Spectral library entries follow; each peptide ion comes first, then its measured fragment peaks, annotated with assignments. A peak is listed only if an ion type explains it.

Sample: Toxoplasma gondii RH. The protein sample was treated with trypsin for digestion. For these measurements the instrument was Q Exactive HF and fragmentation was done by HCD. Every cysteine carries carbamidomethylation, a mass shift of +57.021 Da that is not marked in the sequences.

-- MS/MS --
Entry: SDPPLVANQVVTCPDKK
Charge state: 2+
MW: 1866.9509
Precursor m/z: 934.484
        m/z intensidade  atribuição
     129.10         181      y1-H2O
     147.11          72          y1
     183.15          65 internal PL-CO
     195.11          44 internal PP
     211.15          46 internal PL
     275.21         195          y2
     300.12          43          b3
     308.20         220 internal PPL
     341.18         225 internal PDK
     373.12          36 internal CPD
     397.17         149          b4
     407.27         178 internal PPLV
     478.31          68 internal PPLVA
     487.29         284          y4
     501.21          44 internal CPDK
     510.26          74          b5
     592.34          50 internal PPLVAN
     609.33         145          b6
     629.31          44      y5-H2O
     647.32         109          y5
     748.37         226          y6
     784.92         131       y14^2
     824.45          74   y15-H2O^2
     824.95          97   y15-NH3^2
     833.46         855       y15^2
     833.96         999     y15^2+i
     847.44         138          y7
     946.49          80          y8
    1074.58          63          y9
    1188.61         144         y10
    1242.62          43     y11-NH3
    1259.64         358         y11
    1358.70         148         y12
    1471.78          47         y13
    1568.83         155         y14
Probability: 0.99

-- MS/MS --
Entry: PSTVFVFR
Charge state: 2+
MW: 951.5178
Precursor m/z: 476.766
        m/z intensidade  atribuição
      70.07         999      imm. P
      72.08          73      imm. V
      74.06          25      imm. T
     112.09          15  imm. R-NH3
     120.08          99      imm. F
     157.10         197          a2
     158.09          21      y1-NH3
     167.08          83      b2-H2O
     173.13          32 internal TV-CO
     175.12         133          y1
     183.11          21 internal TV-H2O
     185.09         112          b2
     189.09          13 internal ST
     201.12          29 internal TV
     219.15          30 internal VF-CO
     247.14          45 internal VF
     268.13         105      b3-H2O
     270.15          24 internal STV-H2O
     286.14          37          b3
     288.16          15 internal STV
     305.16          63      y2-NH3
     322.19          35          y2
     348.19          31 internal TVF
     367.20          14      b4-H2O
     404.23          28      y3-NH3
     421.26          51          y3
     435.22          21 internal STVF
     551.30          20      y4-NH3
     568.32         197          y4
     667.39          91          y5
     768.44         154          y6
     837.46          16      y7-H2O
     855.47         273          y7
Probability: 0.99

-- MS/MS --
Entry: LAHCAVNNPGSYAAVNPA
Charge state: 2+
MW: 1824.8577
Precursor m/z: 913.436
        m/z intensidade  atribuição
     136.08         446      imm. Y
     143.12          54 internal AV-CO
     171.11          46 internal AV
     187.11         999          y2
     212.10         108 internal NP
     214.12          91 internal VN
     224.10          42 internal PGS-H2O
     235.11          73 internal YA
     242.11          45 internal PGS
     283.14          95      y3-H2O
     284.12         182      y3-NH3
     285.16          41 internal AVN
     301.15         246          y3
     311.17          73 internal VNP
     322.19          84          b3
     482.22          71          b4
     552.26         108   b11-H2O^2
     553.26         150          b5
     561.26          93       b11^2
     633.79         117   b12-H2O^2
     652.32         181          b6
     669.80          78   b13-NH3^2
     678.31          82       b13^2
     766.37         127          b7
     849.41         122          y9
     863.39          77      b8-NH3
     880.41         332          b8
    1103.51          71     b11-H2O
    1409.61          45     b14-NH3
    1426.64          93         b14
    1525.71          89         b15
    1639.75          69         b16
Probability: 0.99

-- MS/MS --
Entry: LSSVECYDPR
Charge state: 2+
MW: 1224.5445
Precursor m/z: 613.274
        m/z intensidade  atribuição
      86.10         999    imm. L/I
     102.06          54      imm. E
     112.09          39  imm. R-NH3
     136.08         123      imm. Y
     158.09          44      y1-NH3
     159.11         137 internal SV-CO
     169.10          39 internal SV-H2O
     173.13         199          a2
     175.12          85          y1
     183.11          88      b2-H2O
     187.11         118 internal SV
     201.12         178          b2
     256.13         104 internal SSV-H2O
     270.14         262      b3-H2O
     274.14         103 internal SSV
     288.16          52          b3
     369.21         115      b4-H2O
     387.22          69          b4
     839.32         509          y6
     938.40         118          y7
    1025.43         208          y8
    1112.45         200          y9
Probability: 0.90

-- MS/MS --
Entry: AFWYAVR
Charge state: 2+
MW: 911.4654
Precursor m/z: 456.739
        m/z intensidade  atribuição
      72.08          60      imm. V
     112.09          14  imm. R-NH3
     120.08         999      imm. F
     136.08          20      imm. Y
     143.12          18 internal AV-CO
     158.09          43      y1-NH3
     159.09         578      imm. W
     171.11          32 internal AV
     175.12         229          y1
     191.12         595          a2
     219.11          97          b2
     235.11          27 internal YA
     257.16          57      y2-NH3
     274.19          49          y2
     306.16          28 internal FW-CO
     328.20          48      y3-NH3
     334.16          18 internal FW
     339.17         112    y5-NH3^2
     345.22         166          y3
     350.15          39 internal WY
     421.19          48 internal WYA
     491.26          24      y4-NH3
     508.29         440          y4
     677.34          19      y5-NH3
     694.37         420          y5
     841.44          13          y6
Probability: 0.99